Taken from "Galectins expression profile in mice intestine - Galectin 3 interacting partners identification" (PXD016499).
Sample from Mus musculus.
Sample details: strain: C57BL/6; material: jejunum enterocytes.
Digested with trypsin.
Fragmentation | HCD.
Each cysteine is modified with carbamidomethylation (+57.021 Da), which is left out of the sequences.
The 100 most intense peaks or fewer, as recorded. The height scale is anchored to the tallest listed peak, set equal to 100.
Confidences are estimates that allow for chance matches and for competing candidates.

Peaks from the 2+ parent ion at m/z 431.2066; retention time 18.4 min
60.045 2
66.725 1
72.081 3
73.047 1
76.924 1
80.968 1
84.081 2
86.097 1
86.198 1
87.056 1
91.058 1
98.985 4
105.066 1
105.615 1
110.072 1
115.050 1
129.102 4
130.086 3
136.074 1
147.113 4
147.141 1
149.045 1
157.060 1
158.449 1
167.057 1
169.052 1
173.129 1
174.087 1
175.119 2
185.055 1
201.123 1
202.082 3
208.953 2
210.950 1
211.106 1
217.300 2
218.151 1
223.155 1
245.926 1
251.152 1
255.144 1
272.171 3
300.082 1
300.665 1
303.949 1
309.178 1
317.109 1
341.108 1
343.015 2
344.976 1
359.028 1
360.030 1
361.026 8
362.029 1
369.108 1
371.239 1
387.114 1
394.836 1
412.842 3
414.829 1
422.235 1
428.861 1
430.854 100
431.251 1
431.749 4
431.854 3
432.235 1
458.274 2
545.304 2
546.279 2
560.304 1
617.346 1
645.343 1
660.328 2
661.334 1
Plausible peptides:
  SNDSSVPR (secure, 99%)
Chemical formula: C33H56N12O15
Calculated mass: 860.3988 Da
Explained intensity: 13%
Bond coverage: 6 of 7
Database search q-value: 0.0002
Protein match: Sec1 family domain-containing protein 1 (Scfd1, Q8BRF7)
Location: 573-580
Marked peaks: 60.045 a1, 72.081 immonium V, 87.056 immonium N, 174.087 a2, 175.119 y1, 185.055 b2-NH3, 202.082 b2, 255.144 y2-NH3, 272.171 y2, 300.082 b3-NH3, 317.109 b3, 371.239 y3, 387.114 b4-NH3, 458.274 y4, 545.304 y5, 660.328 y6, 661.334 y6 isotope